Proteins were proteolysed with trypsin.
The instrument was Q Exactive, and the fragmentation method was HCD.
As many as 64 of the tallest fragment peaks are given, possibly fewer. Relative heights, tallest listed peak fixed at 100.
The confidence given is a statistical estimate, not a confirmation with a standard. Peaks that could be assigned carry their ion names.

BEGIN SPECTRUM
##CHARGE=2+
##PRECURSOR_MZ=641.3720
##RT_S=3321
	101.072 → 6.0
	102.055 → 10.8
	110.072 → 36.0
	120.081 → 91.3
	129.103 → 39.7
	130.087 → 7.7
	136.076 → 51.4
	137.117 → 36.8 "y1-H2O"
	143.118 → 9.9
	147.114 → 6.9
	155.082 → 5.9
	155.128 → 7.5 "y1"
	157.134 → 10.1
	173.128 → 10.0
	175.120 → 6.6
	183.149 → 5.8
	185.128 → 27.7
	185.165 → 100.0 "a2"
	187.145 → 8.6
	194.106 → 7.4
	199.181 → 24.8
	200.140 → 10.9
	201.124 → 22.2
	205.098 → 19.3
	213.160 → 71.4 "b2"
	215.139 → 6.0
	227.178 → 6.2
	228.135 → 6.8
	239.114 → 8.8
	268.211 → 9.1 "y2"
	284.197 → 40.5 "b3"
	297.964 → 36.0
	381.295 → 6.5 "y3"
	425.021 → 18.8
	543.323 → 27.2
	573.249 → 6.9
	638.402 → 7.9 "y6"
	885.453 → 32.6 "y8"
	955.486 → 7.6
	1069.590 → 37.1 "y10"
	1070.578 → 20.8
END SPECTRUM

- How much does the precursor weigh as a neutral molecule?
  1280.729 Da [(m/z − 1.00728) × 2].

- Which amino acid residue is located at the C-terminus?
  Lysine, i.e. K.

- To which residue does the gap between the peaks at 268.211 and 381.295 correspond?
  Measured gap 113.084 versus residue mass 113.084: a match to leucine or isoleucine (L/I).

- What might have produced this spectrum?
    IVAISC[+57.0215]AADILK[+8.0142]	99%

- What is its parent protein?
  Proteasome adapter and scaffold protein ECM29 (ECPAS, Q5VYK3, Homo sapiens), residues 1633 to 1644.